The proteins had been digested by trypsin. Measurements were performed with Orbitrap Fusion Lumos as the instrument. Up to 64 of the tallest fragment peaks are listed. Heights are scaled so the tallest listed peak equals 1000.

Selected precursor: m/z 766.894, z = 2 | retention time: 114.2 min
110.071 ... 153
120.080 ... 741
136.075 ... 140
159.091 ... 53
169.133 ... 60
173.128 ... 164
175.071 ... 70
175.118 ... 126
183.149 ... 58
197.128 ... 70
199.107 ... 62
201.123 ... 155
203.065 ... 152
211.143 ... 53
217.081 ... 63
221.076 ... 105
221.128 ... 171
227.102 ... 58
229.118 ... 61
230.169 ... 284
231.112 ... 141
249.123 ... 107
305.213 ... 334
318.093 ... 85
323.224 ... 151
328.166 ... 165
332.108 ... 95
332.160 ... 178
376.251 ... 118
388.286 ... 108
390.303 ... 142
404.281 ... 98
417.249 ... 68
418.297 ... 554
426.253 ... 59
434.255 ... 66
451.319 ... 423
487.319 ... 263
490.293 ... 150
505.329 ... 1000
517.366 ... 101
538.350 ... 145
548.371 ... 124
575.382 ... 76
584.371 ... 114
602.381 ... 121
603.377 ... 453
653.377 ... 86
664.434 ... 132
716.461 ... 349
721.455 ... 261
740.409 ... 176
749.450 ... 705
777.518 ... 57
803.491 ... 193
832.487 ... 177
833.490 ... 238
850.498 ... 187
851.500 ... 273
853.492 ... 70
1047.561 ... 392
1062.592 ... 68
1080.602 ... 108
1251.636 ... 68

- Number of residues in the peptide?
  The peptide has 11 residues.

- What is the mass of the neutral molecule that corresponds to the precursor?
  With 1.00728 as the proton mass, (m/z − 1.00728) × 2 = 1531.773 Da.

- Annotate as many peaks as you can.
  - 221.076: y_2
- 418.297: b_1
- 505.329: b_2
- 602.381: b_3
- 749.450: b_4
- 850.498: b_5
- 203.065: y_2-H2O
- 318.093: y_3-H2O
- 487.319: b_2-H2O
- 584.371: b_3-H2O
- 832.487: b_5-H2O
- 1080.602: b_7-H2O
- 390.303: a_1
- 721.455: a_4
- 332.160: int. SPF
- 120.080: F immonium
- 305.213: whole tag

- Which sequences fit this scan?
  [TMTpro]-LSPFTFTVDSD
Match confidence: confident, 99%
Likely interfering peptide: [TMTpro]-ANLISEDIESAISDSK[TMTpro]/3 at m/z 767.42, with y_1 451.319, b_2 490.293, y_2 538.350, b_3 603.377, y_3 653.377, b_4 716.461, y_4 740.409, b_5 803.491, y_5 853.492, b_7 1047.561